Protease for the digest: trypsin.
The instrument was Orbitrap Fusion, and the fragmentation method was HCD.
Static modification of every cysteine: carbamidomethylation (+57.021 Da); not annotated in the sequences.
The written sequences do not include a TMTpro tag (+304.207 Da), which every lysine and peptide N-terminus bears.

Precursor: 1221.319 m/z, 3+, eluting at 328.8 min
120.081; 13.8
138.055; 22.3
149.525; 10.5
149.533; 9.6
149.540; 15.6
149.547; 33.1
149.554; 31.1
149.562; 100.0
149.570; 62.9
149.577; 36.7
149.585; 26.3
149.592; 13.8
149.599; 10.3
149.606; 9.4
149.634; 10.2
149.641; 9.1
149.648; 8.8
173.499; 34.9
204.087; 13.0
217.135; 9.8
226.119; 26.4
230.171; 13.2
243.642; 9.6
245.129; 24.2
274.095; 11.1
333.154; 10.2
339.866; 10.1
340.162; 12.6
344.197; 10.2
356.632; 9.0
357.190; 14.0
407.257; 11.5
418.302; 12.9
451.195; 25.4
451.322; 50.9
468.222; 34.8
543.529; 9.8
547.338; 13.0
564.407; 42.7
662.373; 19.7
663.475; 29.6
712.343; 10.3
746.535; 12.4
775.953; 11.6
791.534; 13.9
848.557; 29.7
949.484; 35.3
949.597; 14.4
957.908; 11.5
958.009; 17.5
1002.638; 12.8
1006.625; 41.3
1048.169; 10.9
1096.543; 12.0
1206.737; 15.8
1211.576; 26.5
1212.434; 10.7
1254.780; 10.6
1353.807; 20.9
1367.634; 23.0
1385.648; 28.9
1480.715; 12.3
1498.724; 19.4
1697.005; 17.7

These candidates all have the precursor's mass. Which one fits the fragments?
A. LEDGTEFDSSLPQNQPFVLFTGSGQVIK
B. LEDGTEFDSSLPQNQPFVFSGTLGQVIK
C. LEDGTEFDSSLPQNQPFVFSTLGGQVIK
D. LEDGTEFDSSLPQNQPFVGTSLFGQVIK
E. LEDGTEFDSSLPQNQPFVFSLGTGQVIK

Answer: E

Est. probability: 99%
Identified fragments: immonium F at 120.081, int(PQN) at 340.162, int(PFV) at 344.197, b1 at 418.302, y1 at 451.322, int(PQNQ) at 468.222, b2 at 547.338, y2 at 564.407, b3 at 662.373, y3 at 663.475, int(PQNQPF) at 712.343, y4 at 791.534, y5 at 848.557, b6 at 949.484, y6 at 949.597, y7 at 1006.625, b7 at 1096.543, y9 at 1206.737, b8 at 1211.576, y10 at 1353.807, b10-H2O at 1367.634, b10 at 1385.648, b11-H2O at 1480.715, b11 at 1498.724, y13 at 1697.005